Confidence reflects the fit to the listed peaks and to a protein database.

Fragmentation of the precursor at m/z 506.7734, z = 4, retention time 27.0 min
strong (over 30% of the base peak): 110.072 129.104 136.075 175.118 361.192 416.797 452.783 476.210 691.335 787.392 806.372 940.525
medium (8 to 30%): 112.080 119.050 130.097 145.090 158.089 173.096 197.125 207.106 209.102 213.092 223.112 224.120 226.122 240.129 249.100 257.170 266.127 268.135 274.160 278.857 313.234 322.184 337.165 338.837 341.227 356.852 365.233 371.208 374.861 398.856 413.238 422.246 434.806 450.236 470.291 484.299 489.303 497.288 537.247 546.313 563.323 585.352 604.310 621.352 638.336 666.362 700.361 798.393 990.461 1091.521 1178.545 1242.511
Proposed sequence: IAHQIIEKTALDSKDADR
Estimated probability: 99%
Elemental formula: C86H146N26O30
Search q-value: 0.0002
Measured neutral mass: 2023.064 Da
Residues whose order the peaks leave open: I1-H3, Q4-I5, E7-K8, T9-L11, D15-D17
Fragment annotation: Imm-H at 110.072; y1 at 175.118; b3 at 322.184; y6-H2O++ at 337.165; y12+++ at 450.236; y4 at 476.210; b5-NH3 at 546.313; b5 at 563.323; y5 at 604.310; y6 at 691.335; y7 at 806.372; y10 at 1091.521

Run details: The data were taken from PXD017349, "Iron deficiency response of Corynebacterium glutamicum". Organism of origin: Corynebacterium glutamicum ATCC 13032. The study examines how the soil bacterium Corynebacterium glutamicum adjusts its proteome to iron limitation during growth in glucose minimal medium. Wild-type cells were grown with regular (36 µM) or low (1 µM) iron in biological triplicates, with technical replicates, and harvested in late exponential phase. They were analysed by shotgun nanoLC-MS/MS and SWATH-MS quantification. Protein cleavage by trypsin. Source instrument: TripleTOF 6600.